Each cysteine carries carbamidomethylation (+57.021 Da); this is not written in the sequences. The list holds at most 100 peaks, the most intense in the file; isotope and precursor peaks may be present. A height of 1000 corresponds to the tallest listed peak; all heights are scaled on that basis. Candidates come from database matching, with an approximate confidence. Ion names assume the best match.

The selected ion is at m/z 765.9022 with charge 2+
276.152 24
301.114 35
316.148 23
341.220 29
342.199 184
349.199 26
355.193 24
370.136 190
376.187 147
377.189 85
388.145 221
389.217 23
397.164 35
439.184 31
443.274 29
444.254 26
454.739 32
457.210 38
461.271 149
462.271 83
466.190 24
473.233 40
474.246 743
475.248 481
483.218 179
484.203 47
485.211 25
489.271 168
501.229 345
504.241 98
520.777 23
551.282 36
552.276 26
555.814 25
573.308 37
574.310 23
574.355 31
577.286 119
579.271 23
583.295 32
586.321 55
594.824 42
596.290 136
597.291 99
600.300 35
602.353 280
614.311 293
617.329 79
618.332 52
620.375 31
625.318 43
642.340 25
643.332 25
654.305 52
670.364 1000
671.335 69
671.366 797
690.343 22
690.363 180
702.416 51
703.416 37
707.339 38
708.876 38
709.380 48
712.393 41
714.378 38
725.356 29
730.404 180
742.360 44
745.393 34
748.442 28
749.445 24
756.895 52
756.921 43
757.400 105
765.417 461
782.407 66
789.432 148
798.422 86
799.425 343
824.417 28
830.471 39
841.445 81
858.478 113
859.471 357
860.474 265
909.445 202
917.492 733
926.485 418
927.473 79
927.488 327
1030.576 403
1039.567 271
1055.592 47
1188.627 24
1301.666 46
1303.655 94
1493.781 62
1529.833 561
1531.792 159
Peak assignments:
y(2) 276.152
y(5) 577.286
y(6) 690.363
y(7) 789.432
y(9) 917.492
y(10) 1030.576
y(14) 2+ 708.876
b(3) 301.114
b(4) 388.145
b(5) 501.229
b(6) 614.311
b(7) 671.335
b(9) 841.445
b(4)-H2O 370.136
b(5)-H2O 483.218
b(5)-NH3 484.203
b(7)-NH3 654.305
b(9)-NH3 824.417
a(5) 473.233
a(6) 586.321
prec-H2O 2+ 756.895
internal DSL 316.148
internal LGAV 341.220
b(5)-NH3 M+1 485.211
y(14) 2+ M+1 709.380
Rank 1: NADSLLGAVITEAEK
Conf.: 0.99
Modified residues: none
Molecular formula: C65H111N17O25
Precursor error: -2.5 ppm
Share of listed intensity explained: 26%
Backbone bonds with an ion: 10 of 14
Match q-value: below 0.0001
Source protein: DUF1009 domain-containing protein (Amuc_0884, B2UQI2)
Protein positions: 108-122
Taxon: Akkermansia muciniphila
Observed mass: 1529.790 Da
Likely co-fragmented peptide: LLDFLQQPVPMAR, 2+, precursor 764.42. Ions: b(3) 342.199, y(4) 474.246, b(4) 489.271, b(5) 602.353, y(6) 670.364, y(7) 798.422, y(8) 926.485, y(9) 1039.567, y(11) 1301.666

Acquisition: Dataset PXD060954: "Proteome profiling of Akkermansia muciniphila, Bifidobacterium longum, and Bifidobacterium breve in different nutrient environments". Species: Akkermansia muciniphila ATCC BAA-835. Sample conditions: strain: ATCC BAA-835; treatment: monoculture; medium: BHI base medium; material: cell pellet; time: 24 h. Proteins were digested with trypsin. The instrument was timsTOF Pro.